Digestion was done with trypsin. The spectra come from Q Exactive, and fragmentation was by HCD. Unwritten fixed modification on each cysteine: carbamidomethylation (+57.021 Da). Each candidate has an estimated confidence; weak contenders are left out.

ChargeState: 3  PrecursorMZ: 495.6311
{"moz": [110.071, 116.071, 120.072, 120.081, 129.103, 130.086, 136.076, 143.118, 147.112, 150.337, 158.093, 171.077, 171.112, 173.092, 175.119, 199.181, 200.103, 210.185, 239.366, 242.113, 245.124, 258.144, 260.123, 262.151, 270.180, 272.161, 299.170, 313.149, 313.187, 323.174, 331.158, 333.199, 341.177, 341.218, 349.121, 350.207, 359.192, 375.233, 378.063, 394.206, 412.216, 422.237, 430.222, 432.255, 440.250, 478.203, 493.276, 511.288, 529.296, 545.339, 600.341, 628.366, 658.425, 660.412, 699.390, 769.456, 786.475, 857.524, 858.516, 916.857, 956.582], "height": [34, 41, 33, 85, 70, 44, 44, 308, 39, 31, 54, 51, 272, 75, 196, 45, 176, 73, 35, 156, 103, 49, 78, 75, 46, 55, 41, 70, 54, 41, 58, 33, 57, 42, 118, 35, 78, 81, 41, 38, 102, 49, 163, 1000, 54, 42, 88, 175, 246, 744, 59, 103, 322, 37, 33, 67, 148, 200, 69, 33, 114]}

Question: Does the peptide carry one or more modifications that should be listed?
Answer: No modifications to list.

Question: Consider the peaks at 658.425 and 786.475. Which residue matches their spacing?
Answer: The residue matching the gap of 128.050 is glutamine (Q), residue mass 128.059.

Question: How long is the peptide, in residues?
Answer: 15 amino acid residues.

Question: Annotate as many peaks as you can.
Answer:
175.119  y1 +R
262.151  y2 +S
375.233  y3 +L
432.255  y4 +G
545.339  y5 +L
658.425  y6 +L
786.475  y7 +Q
857.524  y8 +A
956.582  y9 +V
171.112  b2 +VA
258.144  b3 +S
359.192  b4 +T
529.296  b6 +AV
628.366  b7 +V
158.093  y1-NH3
245.124  y2-NH3
769.456  y7-NH3
341.177  b4-H2O
412.216  b5-H2O
511.288  b6-H2O
143.118  a2
173.092  internal TA
200.103  internal AQ
242.113  internal AST-H2O
260.123  internal AST
270.180  internal AVV
272.161  internal TAV
299.170  internal VAQ
313.187  internal AQL
331.158  internal ASTA
341.218  internal AVVA

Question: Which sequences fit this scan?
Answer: VASTAVVAQLLGLSR
Certainty: 99%
Runners-up: -